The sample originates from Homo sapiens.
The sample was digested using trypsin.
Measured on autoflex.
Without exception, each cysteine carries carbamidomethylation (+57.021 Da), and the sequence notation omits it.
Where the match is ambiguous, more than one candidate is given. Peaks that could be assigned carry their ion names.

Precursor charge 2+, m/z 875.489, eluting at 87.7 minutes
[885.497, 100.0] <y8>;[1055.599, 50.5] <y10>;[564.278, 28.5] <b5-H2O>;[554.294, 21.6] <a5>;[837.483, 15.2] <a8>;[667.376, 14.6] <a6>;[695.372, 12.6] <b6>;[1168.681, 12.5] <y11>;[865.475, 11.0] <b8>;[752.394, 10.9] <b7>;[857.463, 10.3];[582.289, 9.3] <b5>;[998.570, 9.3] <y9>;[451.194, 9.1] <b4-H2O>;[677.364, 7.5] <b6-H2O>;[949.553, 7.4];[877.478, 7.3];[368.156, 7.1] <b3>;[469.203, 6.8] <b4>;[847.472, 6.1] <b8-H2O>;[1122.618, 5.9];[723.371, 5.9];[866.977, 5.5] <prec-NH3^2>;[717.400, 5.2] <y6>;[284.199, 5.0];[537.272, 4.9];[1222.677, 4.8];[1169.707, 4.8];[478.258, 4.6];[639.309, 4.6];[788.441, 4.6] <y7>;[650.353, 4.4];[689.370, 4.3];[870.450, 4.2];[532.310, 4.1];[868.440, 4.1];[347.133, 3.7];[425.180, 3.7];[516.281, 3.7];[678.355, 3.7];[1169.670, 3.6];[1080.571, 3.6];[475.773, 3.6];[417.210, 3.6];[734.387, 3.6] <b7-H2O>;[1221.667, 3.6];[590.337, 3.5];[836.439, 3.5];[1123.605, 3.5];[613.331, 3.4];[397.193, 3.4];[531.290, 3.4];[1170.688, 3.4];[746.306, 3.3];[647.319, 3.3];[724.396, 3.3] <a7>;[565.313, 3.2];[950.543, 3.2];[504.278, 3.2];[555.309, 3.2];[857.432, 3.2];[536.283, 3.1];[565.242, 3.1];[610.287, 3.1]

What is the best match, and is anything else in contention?
GYFTLLGLPAMLQAVR (firm)

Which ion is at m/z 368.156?
The ion observed at m/z 368.156 is b3. It represents the first 3 residues (GYF), charge 1+.

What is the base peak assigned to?
Identity of m/z 885.497: y8 - the last 8 residues (PAMLQAVR), charge 1+.